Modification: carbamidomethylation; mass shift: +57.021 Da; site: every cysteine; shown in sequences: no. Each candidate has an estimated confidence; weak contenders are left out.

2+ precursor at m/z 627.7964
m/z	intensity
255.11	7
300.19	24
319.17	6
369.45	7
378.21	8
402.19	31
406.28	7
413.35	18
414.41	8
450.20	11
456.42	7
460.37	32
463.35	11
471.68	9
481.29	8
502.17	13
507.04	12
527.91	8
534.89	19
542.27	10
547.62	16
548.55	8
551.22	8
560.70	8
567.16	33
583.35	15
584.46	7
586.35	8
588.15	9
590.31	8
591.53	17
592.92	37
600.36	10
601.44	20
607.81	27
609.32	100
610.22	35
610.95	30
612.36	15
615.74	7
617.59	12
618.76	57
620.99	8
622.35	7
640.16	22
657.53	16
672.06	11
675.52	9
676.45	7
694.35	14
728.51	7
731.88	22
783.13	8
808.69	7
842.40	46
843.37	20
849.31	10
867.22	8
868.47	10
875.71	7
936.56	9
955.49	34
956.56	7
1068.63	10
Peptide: DALINFMMGDK - 99%
Modifications: none | Formula: C54H87N13O17S2 | Theoretical neutral mass: 1253.5784 Da | Precursor error: -0.1 ppm | Matched intensity: 26% | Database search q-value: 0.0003 | From protein: Alpha-glycosidase (B2M23_07160, A0AAC9QT59) | Residues: 403-413 | Protein's organism: Eubacterium limosum | Residues whose order the peaks leave open: D1-A2, F6-M7, G9-K11
Peak assignments:
255.11	7	unknown
300.19	24	b3
319.17	6	y3
369.45	7	unknown
378.21	8	unknown
402.19	31	unknown
406.28	7	unknown
413.35	18	b4
414.41	8	unknown
450.20	11	y4
456.42	7	unknown
460.37	32	unknown
463.35	11	unknown
471.68	9	unknown
481.29	8	unknown
502.17	13	unknown
507.04	12	unknown
527.91	8	unknown
534.89	19	y9^2
542.27	10	unknown
547.62	16	unknown
548.55	8	unknown
551.22	8	unknown
560.70	8	unknown
567.16	33	unknown
583.35	15	unknown
584.46	7	unknown
586.35	8	unknown
588.15	9	unknown
590.31	8	unknown
591.53	17	unknown
592.92	37	unknown
600.36	10	unknown
601.44	20	unknown
607.81	27	unknown
609.32	100	unknown
610.22	35	unknown
610.95	30	unknown
612.36	15	unknown
615.74	7	unknown
617.59	12	unknown
618.76	57	precursor-H2O^2
620.99	8	unknown
622.35	7	unknown
640.16	22	unknown
657.53	16	unknown
672.06	11	unknown
675.52	9	unknown
676.45	7	unknown
694.35	14	unknown
728.51	7	y6
731.88	22	unknown
783.13	8	unknown
808.69	7	unknown
842.40	46	y7
843.37	20	y7 13C
849.31	10	unknown
867.22	8	unknown
868.47	10	unknown
875.71	7	unknown
936.56	9	b8
955.49	34	y8
956.56	7	y8 13C
1068.63	10	y9

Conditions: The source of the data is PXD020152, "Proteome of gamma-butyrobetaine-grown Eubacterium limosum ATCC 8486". The sample was sourced from Eubacterium limosum. Conditions of this sample: strain: ATCC 8486; genome: CP019962.1; material: cells; treatment: gamma-butyrobetaine as growth substrate; dose: 50 mM; medium: defined anaerobic low salt medium. Digestion of the proteins employed trypsin. MS instrument: Orbitrap Fusion. Fragment m/z values are accurate only to about 0.5.